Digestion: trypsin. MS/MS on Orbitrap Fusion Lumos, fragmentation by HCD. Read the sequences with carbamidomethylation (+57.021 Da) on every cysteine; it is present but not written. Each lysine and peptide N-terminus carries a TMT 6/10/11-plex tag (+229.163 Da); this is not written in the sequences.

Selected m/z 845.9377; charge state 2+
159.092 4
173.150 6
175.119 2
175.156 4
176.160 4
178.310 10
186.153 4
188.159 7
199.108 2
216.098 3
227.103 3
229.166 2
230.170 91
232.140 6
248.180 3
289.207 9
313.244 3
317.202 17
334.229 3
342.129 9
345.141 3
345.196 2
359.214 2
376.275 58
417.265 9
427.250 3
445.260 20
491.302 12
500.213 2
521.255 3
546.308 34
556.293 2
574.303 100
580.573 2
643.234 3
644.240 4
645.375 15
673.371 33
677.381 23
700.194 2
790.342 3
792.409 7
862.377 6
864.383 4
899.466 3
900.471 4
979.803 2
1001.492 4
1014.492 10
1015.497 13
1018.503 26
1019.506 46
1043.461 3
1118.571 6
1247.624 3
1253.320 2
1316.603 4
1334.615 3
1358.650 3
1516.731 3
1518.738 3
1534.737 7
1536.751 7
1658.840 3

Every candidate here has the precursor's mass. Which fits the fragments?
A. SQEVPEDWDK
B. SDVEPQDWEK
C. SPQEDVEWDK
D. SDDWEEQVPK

A

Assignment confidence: 99%
Annotation:
* 159.092 = imm. W
* 199.108 = int. PE-28
* 227.103 = int. PE
* 230.170 = intact tag
* 289.207 = a1
* 317.202 = b1
* 342.129 = int. PED
* 376.275 = y1
* 417.265 = a2
* 427.250 = b2-18
* 445.260 = b2
* 491.302 = y2
* 546.308 = a3
* 556.293 = b3-18
* 574.303 = b3
* 643.234 = int. PEDWD
* 645.375 = a4
* 673.371 = b4
* 677.381 = y3
* 792.409 = y4
* 899.466 = b6
* 1014.492 = b7
* 1015.497 = b7 isotope
* 1018.503 = y6